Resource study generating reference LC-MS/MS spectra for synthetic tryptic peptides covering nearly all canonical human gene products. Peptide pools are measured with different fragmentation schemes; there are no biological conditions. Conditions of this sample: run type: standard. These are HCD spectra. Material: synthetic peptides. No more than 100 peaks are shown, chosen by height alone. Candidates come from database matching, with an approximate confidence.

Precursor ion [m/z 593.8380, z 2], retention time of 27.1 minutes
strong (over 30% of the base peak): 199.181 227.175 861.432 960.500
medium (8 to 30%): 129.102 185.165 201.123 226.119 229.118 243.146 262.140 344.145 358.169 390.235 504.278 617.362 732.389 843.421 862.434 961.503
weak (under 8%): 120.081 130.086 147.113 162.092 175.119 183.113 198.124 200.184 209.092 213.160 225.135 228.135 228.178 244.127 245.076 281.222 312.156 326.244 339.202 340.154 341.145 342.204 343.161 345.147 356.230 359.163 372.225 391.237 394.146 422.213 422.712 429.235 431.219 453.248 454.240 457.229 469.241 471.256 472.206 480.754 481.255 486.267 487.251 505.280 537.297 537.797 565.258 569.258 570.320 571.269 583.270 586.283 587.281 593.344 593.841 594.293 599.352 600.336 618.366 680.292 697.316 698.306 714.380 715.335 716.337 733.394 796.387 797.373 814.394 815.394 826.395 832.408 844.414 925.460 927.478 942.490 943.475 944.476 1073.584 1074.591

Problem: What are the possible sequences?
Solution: LLVEDINKDK
Probability correct: 0.99

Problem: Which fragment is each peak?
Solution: y(1)-H2O+ = 129.102; y(1)-NH3+ = 130.086; y(1)+ = 147.113; int LV-CO = 185.165; a(2)+ = 199.181; a(2)+ M+1 = 200.184; int VE-CO = 201.123; int LV = 213.160; b(2)+ = 227.175; int IN = 228.135; b(2)+ M+1 = 228.178; int VE = 229.118; int NK = 243.146; y(2)-H2O+ = 244.127; int ED = 245.076; y(2)+ = 262.140; b(3)+ = 326.244; int LVE = 342.204; int DIN = 343.161; int VED = 344.145; int VED M+1 = 345.147; int INK = 356.230; y(3)-H2O+ = 372.225; y(3)+ = 390.235; y(3)+ M+1 = 391.237; y(7)-H2O++ = 422.213; y(7)-H2O++ M+1 = 422.712; y(7)++ = 431.219; int LVED = 457.229; int DINK = 471.256; int EDIN = 472.206; y(8)++ = 480.754; y(8)++ M+1 = 481.255; y(4)-H2O+ = 486.267; y(4)-NH3+ = 487.251; y(4)+ = 504.278; y(4)+ M+1 = 505.280; y(9)++ = 537.297; y(9)++ M+1 = 537.797; precursor++ = 593.841; y(5)-H2O+ = 599.352; y(5)-NH3+ = 600.336; y(5)+ = 617.362; y(5)+ M+1 = 618.366; y(6)-H2O+ = 714.380; y(6)+ = 732.389; y(6)+ M+1 = 733.394; y(7)-H2O+ = 843.421; y(7)+ = 861.432; y(7)+ M+1 = 862.434; y(8)-H2O+ = 942.490; y(8)-NH3+ = 943.475; y(8)-NH3+ M+1 = 944.476; y(8)+ = 960.500; y(8)+ M+1 = 961.503; y(9)+ = 1073.584; y(9)+ M+1 = 1074.591

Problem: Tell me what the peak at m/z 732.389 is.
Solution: The identity of the m/z 732.389 peak is y(6)+: the last 6 residues (DINKDK), charge 1+.

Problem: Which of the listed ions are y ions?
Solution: y1, y2, y3, y4, y5, y6, y7, y8 and y9.

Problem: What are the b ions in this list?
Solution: b2 and b3.

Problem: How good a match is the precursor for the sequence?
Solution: Calculated m/z: 593.8375; error: +0.8 ppm.